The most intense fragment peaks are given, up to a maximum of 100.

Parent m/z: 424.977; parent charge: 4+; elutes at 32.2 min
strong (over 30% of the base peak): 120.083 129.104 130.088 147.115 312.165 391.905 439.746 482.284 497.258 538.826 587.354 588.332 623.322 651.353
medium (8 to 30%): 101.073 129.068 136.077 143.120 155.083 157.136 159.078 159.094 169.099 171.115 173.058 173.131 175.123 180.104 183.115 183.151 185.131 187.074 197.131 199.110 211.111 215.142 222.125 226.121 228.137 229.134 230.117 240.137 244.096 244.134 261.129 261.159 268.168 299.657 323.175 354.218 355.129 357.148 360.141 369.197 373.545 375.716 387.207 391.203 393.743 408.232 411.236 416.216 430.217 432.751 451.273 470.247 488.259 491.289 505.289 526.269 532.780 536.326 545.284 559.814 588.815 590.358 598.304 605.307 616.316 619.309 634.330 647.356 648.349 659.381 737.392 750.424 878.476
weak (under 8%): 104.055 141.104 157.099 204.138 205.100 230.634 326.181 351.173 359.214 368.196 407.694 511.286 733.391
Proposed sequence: QKFTQADGAVDKFNK, 0.99
Modified residues: none
Calculated monoisotopic mass: 1695.8580 Da
Intensity explained: 38%
Precursor neutral mass: 1695.879 Da
Order not fixed by the main ion series: Q1-T4
Matched peaks: a1 = 101.073; immonium F = 120.083; y1-H2O = 129.104; y1-NH3 = 130.088; y1 = 147.115; int GAV = 228.137; b2-NH3 = 240.137; int ADG = 244.096; y2-NH3 = 244.134; y2 = 261.159; y5^2+ = 326.181; y6^2+ = 375.716; b3-NH3 = 387.207; y3-NH3 = 391.203; y3 = 408.232; y7^2+ = 411.236; y8^2+ = 439.746; b4-NH3 = 488.259; y9^2+ = 497.258; b4 = 505.289; y10^2+ = 532.780; y4 = 536.326; b5-NH3 = 616.316; y5-NH3 = 634.330; y5 = 651.353; y6-NH3 = 733.391; y6 = 750.424
Likely also present: IM(ox)VTSVGK, charge 2, m/z 425.75; its peaks: y2 = 204.138; b2 = 261.129; y5 = 491.289; y6 = 590.358; b6 = 647.356; y7 = 737.392

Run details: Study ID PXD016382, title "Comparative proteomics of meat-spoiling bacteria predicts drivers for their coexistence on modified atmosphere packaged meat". enzyme=trypsin. Mass spectrometer Q Exactive HF-X, fragmentation HCD.